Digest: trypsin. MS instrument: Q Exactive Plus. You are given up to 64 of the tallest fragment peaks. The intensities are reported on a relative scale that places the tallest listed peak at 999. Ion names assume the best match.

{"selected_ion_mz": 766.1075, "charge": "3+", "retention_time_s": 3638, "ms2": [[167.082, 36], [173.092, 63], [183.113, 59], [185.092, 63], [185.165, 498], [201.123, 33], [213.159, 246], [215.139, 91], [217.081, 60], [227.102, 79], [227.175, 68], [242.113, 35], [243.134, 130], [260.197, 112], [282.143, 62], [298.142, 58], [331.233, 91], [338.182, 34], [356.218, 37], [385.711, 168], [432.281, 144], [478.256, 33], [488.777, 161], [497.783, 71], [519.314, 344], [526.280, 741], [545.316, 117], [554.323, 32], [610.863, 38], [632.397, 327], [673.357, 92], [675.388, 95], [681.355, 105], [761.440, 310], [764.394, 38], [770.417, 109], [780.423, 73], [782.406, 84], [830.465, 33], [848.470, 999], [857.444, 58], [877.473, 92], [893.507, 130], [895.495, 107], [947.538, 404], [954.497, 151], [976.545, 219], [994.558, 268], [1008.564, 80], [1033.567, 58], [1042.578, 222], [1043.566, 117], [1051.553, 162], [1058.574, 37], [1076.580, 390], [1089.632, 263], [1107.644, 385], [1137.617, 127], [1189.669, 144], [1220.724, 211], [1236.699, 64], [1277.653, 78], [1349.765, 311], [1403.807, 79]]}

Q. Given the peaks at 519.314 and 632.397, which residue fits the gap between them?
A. A gap of 113.083 fits leucine or isoleucine (L/I), residue mass 113.084.

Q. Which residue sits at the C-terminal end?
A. Residue: lysine (K).

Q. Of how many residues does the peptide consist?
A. 21 residues.

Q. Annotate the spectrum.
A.
mz,ion
173.092,internal TA
183.113,internal VT-H2O
185.165,a2
201.123,internal VT
213.159,b2
215.139,internal LT
217.081,internal SE
227.175,internal LL
243.134,internal EI
260.197,y2
331.233,y3
338.182,internal ISH
356.218,internal LLE
432.281,y4
488.777,b9-H2O^2
497.783,b9^2
519.314,y5
545.316,b10-H2O^2
554.323,b10^2
610.863,b11^2
632.397,y6
675.388,b12^2
761.440,y7
780.423,b7
830.465,y8-H2O
848.470,y8
893.507,b8
947.538,y9
976.545,b9-H2O
994.558,b9
1033.567,y19-H2O^2
1042.578,y19^2
1058.574,y10-H2O
1076.580,y10
1089.632,b10-H2O
1107.644,b10
1189.669,y11
1220.724,b11
1349.765,b12
1403.807,y13

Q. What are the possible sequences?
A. LVTEISHLTLLEVSELSTALK
Estimated probability: 99%

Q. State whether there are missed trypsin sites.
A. Count: 0.